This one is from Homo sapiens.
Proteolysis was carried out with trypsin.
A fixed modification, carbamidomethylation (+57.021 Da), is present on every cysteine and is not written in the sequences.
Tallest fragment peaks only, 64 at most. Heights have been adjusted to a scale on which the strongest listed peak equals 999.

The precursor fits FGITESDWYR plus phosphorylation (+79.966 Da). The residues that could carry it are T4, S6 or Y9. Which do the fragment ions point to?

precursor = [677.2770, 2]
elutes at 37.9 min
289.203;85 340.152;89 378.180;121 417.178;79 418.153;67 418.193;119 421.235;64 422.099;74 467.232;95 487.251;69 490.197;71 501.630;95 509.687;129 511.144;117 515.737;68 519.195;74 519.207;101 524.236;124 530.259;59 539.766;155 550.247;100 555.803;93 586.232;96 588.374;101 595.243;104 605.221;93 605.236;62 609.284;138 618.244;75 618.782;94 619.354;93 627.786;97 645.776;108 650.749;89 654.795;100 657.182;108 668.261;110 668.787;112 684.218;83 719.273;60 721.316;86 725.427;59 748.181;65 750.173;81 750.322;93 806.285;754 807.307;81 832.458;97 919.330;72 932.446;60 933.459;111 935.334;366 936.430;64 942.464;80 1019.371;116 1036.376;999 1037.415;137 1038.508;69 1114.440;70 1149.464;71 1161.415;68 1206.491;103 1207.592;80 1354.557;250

The assignment to Y9 agrees with y(2) at 418.153 and b(7) at 750.322, while the assignment to S6 does not. Y9, not T4, is consistent with b(7) at 750.322, y(5) at 806.285 and y(6) at 935.334. The residue carrying it is Y9: FGITESDWY[Phospho]R.

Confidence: 99%
Explained peaks:
| m/z | ion |
|---|---|
| 418.153 | y(2) |
| 806.285 | y(5) |
| 935.334 | y(6) |
| 1036.376 | y(7) |
| 1149.464 | y(8) |
| 1206.491 | y(9) |
| 750.322 | b(7) |
| 1019.371 | y(7)-NH3 |
| 509.687 | y(7)-H2O++ |
| 595.243 | y(9)-NH3++ |
| 530.259 | b(5)-H2O |
| 1161.415 | b(9)-H2O |
| 668.261 | parent-H2O++ |